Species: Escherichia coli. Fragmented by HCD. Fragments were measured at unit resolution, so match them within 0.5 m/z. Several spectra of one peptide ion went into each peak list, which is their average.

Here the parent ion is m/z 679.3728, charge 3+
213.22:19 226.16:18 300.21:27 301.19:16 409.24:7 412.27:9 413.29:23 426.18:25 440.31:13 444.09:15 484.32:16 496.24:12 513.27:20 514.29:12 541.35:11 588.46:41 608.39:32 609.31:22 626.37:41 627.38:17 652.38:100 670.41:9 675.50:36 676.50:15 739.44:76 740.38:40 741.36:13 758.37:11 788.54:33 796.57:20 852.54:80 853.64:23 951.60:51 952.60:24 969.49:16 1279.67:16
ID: ENVTSIIGN[+0.9840]GVVLSPAAL[+6.0201]M[+15.9949]K
Match confidence: 0.70
Alternative assignments: EN[+0.9840]VTSIIGNGVVLSPAAL[+6.0201]M[+15.9949]K, probability 0.20
From protein: Adenylosuccinate synthetase (purA, P0A7D4)
Fragment assignments for the first candidate:
mz,ion
226.16,b2-H2O
413.29,y3
426.18,b4-H2O
444.09,b4
484.32,y4
513.27,b5-H2O
626.37,b6-H2O
627.38,b6-H2O iso1
652.38,y6
739.44,y7
740.38,y7 iso1
852.54,y8
853.64,y8 iso1
951.60,y9
952.60,y9 iso1
969.49,b10-NH3
1279.67,y13 or b13-H2O